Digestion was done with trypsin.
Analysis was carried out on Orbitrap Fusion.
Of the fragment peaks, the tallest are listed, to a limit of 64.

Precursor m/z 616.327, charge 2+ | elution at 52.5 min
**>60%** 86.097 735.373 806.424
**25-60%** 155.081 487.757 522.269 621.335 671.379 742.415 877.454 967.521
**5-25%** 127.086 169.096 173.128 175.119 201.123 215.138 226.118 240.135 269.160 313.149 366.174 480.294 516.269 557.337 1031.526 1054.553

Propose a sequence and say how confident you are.
#1 ISGPAANVM[+15.9949]TVR (0.99)

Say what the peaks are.
- 175.119: y1
- 522.269: y4
- 621.335: y5
- 735.373: y6
- 806.424: y7
- 877.454: y8
- 487.757: y9^2
- 1031.526: y10
- 516.269: y10^2
- 201.123: b2
- 557.337: y5-CH4SO
- 671.379: y6-CH4SO
- 742.415: y7-CH4SO
- 240.135: b3-H2O
- 173.128: a2
- 127.086: int(GP-CO)
- 155.081: int(GP)
- 169.096: int(PA)
- 226.118: int(GPA)
- 313.149: int(SGPA)
- 86.097: Imm-L/I

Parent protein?
NIF system FeS cluster assembly NifU C-terminal domain-containing protein (CHLRE_18g748447v5, A0A2K3CNI1), residues 196 to 207.